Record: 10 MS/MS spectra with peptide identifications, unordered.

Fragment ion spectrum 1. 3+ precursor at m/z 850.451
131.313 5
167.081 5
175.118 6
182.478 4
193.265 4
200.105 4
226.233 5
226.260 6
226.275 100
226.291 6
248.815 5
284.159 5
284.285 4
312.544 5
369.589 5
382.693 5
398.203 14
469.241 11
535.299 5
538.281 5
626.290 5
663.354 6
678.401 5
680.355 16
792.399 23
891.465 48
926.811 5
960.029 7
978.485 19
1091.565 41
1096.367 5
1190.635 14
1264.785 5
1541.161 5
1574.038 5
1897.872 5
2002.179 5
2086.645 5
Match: AAAHALQEVPSVNAVIEGDEIIFR - very likely
PTMs: none
Chemical formula: C113H181N31O36
Bond coverage: 9 of 23
Ions assigned: 175.118 y1+; 284.159 int. VPS; 398.203 int. PSVN; 469.241 int. PSVNA; 535.299 b6+; 538.281 b11++; 663.354 b7+; 680.355 b14++; 792.399 b8+; 891.465 b9+; 978.485 y8+; 1091.565 y9+; 1190.635 y10+

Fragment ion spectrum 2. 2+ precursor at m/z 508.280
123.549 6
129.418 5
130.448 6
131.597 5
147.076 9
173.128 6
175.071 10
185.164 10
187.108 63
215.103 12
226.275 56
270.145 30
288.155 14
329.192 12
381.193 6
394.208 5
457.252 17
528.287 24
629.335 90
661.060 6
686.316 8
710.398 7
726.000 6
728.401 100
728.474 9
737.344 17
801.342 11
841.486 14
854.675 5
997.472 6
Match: SSIVTAQGPR - near certain
PTMs: none
Chemical formula: C42H74N14O15
Bond coverage: 6 of 9
Ions assigned: 147.076 a2+; 175.071 b2+; 270.145 b3-H2O+; 288.155 b3+; 329.192 y3+; 457.252 y4+; 528.287 y5+; 629.335 y6+; 710.398 y7-H2O+; 728.401 y7+; 841.486 y8+

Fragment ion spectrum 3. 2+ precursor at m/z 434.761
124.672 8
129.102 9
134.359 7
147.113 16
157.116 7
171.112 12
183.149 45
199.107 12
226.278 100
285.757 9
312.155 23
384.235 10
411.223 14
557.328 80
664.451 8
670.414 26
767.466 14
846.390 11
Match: TPLPDVVK - near certain
PTMs: none
Chemical formula: C40H69N9O12
Bond coverage: 4 of 7
Ions assigned: 129.102 y1-H2O+; 147.113 y1+; 171.112 a2+; 199.107 b2+; 312.155 int. PDV; 384.235 y7++; 411.223 int. PDVV; 557.328 y5+; 670.414 y6+; 767.466 y7+

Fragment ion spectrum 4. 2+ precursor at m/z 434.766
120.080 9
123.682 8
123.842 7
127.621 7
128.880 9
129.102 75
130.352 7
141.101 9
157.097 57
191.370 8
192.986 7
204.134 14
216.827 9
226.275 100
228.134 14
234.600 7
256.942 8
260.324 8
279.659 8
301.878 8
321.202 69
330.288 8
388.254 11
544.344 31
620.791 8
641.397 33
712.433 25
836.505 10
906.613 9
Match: GVAPGVALGK - near certain
PTMs: none
Chemical formula: C39H69N11O11
Bond coverage: 5 of 9
Ions assigned: 129.102 a2+; 157.097 b2+; 204.134 y2+; 228.134 b3+; 321.202 y7++; 388.254 y4+; 544.344 y6+; 641.397 y7+; 712.433 y8+

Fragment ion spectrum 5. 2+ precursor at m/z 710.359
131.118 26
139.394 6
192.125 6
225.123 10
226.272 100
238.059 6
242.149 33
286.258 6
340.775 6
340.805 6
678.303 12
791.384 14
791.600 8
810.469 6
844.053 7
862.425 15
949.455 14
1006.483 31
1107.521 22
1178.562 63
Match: LQATGSALSEAESR - near certain
PTMs: none
Chemical formula: C57H98N18O24
Bond coverage: 7 of 13
Ions assigned: 225.123 b2-NH3+; 242.149 b2+; 678.303 y6+; 791.384 y7+; 862.425 y8+; 949.455 y9+; 1006.483 y10+; 1107.521 y11+; 1178.562 y12+

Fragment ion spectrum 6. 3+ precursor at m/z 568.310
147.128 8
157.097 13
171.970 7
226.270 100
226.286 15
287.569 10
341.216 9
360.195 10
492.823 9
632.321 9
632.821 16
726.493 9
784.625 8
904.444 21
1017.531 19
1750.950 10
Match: VGALVM[Oxidation]VLNDKEAATR - very likely
PTMs: oxidation on M6
Chemical formula: C72H127N21O24S
Bond coverage: 5 of 15
Ions assigned: 157.097 b2+; 341.216 b4+; 360.195 int. LVM[Oxidation]; 632.321 y11++; 904.444 y8+; 1017.531 y9+

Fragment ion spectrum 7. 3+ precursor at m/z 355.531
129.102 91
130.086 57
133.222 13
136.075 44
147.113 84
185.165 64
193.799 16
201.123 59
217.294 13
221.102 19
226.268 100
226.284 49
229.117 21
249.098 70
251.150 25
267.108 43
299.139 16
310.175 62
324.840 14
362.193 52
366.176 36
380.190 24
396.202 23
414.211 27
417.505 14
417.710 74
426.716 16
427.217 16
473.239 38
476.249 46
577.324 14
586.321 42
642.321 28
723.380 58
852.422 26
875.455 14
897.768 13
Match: LVEHLYYK - near certain
PTMs: none
Chemical formula: C52H77N11O13
Bond coverage: 7 of 7
Ions assigned: 129.102 y1-H2O+; 130.086 y1-NH3+; 136.075 imm Y; 147.113 y1+; 185.165 a2+; 201.123 int. VE-CO; 229.117 int. VE; 249.098 int. EH-H2O; 251.150 int. HL; 267.108 int. EH; 310.175 y2+; 362.193 y5++; 366.176 int. VEH; 380.190 int. EHL; 414.211 int. HLY; 417.710 y6-H2O++; 426.716 y6++; 427.217 y6++ isotope; 473.239 y3+; 476.249 y7++; 586.321 y4+; 723.380 y5+; 852.422 y6+

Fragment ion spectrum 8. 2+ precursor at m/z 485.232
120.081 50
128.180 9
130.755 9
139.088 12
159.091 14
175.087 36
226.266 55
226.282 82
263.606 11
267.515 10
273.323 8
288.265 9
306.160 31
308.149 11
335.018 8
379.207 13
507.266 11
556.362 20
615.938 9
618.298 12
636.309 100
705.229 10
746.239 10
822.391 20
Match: FWEQFGR - near certain
PTMs: none
Chemical formula: C47H60N12O11
Bond coverage: 4 of 6
Ions assigned: 120.081 imm F; 159.091 imm W; 306.160 a2+; 379.207 y3+; 507.266 y4+; 618.298 y5-H2O+; 636.309 y5+; 822.391 y6+

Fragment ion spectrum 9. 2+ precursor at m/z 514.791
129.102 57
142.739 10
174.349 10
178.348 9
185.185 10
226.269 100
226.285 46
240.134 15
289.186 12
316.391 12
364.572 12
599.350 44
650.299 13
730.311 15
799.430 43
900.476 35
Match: KTAEPAAAAAK - very likely
PTMs: none
Chemical formula: C44H77N13O15
Bond coverage: 4 of 10
Ions assigned: 129.102 y1-H2O+; 240.134 int. PAA; 289.186 y3+; 599.350 y7+; 799.430 y9+; 900.476 y10+

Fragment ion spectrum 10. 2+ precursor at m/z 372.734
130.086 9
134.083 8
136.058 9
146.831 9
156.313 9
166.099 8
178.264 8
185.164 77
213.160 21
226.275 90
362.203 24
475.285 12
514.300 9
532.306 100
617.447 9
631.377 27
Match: LVGLQSK - near certain
PTMs: none
Chemical formula: C33H61N9O10
Bond coverage: 4 of 6
Ions assigned: 130.086 y1-NH3+; 185.164 a2+; 213.160 b2+; 362.203 y3+; 475.285 y4+; 514.300 y5-H2O+; 532.306 y5+; 631.377 y6+

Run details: Species in the dataset: Synechocystis sp. PCC 6803 and Chlamydomonas reinhardtii. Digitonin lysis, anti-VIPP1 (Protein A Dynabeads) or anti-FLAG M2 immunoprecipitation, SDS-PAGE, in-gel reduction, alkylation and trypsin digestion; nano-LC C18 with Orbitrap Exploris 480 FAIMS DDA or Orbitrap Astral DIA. Conditions of this sample: extract: co-immunoprecipitation eluate, in-gel trypsin digest. enzyme=trypsin. The technique used to fragment the peptides was HCD.